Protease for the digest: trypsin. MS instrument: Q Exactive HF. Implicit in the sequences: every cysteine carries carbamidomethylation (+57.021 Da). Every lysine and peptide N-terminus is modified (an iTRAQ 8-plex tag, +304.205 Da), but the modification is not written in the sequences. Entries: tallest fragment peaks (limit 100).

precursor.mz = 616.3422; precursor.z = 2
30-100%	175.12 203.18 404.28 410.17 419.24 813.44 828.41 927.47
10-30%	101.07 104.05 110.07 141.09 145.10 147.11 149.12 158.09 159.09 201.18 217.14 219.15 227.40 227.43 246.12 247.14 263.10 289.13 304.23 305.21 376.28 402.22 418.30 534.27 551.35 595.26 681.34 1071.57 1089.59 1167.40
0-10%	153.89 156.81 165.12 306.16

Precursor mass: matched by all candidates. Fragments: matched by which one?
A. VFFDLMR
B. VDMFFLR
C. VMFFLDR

A fits best.

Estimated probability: 0.99
Peak identities:
imm M: 104.05
y1-NH3: 158.09
y1: 175.12
int(FD): 263.10
y2-NH3: 289.13
cleaved tag: 305.21
y2: 306.16
a1: 376.28
y3-NH3: 402.22
b1: 404.28
int(FFD): 410.17
y3: 419.24
y4: 534.27
b2: 551.35
y5: 681.34
b4: 813.44
y6: 828.41